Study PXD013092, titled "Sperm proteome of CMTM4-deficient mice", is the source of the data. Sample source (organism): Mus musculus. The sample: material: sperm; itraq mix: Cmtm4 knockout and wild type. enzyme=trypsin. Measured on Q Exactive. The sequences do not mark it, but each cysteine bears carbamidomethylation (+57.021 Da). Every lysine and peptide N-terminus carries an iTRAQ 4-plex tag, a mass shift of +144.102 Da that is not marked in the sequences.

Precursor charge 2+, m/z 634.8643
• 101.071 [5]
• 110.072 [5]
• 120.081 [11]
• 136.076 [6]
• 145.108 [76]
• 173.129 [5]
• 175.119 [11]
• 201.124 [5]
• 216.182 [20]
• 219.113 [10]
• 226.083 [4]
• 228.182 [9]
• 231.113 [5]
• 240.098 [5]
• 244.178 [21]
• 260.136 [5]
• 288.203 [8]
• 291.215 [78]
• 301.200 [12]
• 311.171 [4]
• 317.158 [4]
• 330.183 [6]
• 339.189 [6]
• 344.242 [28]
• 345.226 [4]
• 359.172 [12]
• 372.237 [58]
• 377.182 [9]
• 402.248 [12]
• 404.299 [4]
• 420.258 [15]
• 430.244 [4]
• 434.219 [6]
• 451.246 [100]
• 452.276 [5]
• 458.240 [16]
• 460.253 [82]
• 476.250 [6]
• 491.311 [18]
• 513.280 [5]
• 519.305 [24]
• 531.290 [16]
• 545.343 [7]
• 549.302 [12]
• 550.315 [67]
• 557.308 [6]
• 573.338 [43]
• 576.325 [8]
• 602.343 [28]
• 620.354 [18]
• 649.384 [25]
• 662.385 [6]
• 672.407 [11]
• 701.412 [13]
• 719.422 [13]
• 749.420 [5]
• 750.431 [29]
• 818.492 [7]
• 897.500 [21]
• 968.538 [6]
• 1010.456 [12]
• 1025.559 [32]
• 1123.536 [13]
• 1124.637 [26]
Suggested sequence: VGAFTVVCK [99%]
Calculated monoisotopic mass: 1267.7202 Da
Mass error: -4.9 ppm
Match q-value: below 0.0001
Taxon: Mus musculus
Observed mass: 1267.714 Da
Matched peaks: 120.081 [imm(F)] | 145.108 [whole tag] | 173.129 [int. TV-CO] | 201.124 [int. TV] | 216.182 [a1] | 219.113 [int. AF] | 244.178 [b1] | 291.215 [y1] | 301.200 [b2] | 344.242 [a3] | 372.237 [b3] | 377.182 [int. GAFT] | 434.219 [y2-NH3] | 451.246 [y2] | 491.311 [a4] | 513.280 [y8²⁺] | 519.305 [b4] | 550.315 [y3] | 602.343 [b5-H2O] | 620.354 [b5] | 649.384 [y4] | 701.412 [b6-H2O] | 719.422 [b6] | 750.431 [y5] | 818.492 [b7] | 897.500 [y6] | 968.538 [y7] | 1025.559 [y8]